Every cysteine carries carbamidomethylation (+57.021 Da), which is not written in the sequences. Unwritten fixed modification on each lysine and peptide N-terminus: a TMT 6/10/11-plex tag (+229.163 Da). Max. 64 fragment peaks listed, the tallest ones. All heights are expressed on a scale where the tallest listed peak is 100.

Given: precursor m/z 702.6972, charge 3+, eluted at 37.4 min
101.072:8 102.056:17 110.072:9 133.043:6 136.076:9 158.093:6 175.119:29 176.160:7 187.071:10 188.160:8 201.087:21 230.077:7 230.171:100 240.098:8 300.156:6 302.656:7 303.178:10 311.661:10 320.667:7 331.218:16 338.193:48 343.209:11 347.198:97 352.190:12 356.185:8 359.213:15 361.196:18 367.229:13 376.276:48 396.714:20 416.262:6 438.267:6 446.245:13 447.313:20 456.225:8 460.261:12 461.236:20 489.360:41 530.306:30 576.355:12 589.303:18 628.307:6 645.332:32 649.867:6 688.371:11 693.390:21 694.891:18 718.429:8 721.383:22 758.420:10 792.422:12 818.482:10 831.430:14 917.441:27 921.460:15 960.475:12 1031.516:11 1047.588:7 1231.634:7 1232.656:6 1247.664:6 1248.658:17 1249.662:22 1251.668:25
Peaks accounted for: 175.119 = y1, 303.178 = y2, 416.262 = y3, 530.306 = y4, 645.332 = y5, 758.420 = y6, 367.229 = b1, 438.267 = b2, 311.661 = b4²⁺, 721.383 = b5, 361.196 = b5²⁺, 792.422 = b6, 396.714 = b6²⁺, 921.460 = b7, 461.236 = b7²⁺, 158.093 = y1-NH3, 628.307 = y5-NH3, 302.656 = b4-H2O²⁺, 352.190 = b5-H2O²⁺, 693.390 = a5, 300.156 = internal VAE, 101.072 = immonium Q, 102.056 = immonium E, 110.072 = immonium H, 230.171 = intact tag
Potential peptides:
#1 HAD[Dehydrated]SVAELGEQIDNLQR	65%
#2 HADS[Dehydrated]VAELGEQIDNLQR	25%
Observed mass: 2105.070 Da

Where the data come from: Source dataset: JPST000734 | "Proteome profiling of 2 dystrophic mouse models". Taxonomy: Mus musculus. The sample: strain: C57BL/6 background; material: tibialis anterior muscle; health: mixed: healthy and Duchenne muscular dystrophy models; multiplexed genotypes: wild type, mdx, mdx52 (3 mice each); fraction: IEF fraction 26. Protease for the digest: trypsin. For these measurements the instrument was Q Exactive and fragmentation was done by HCD.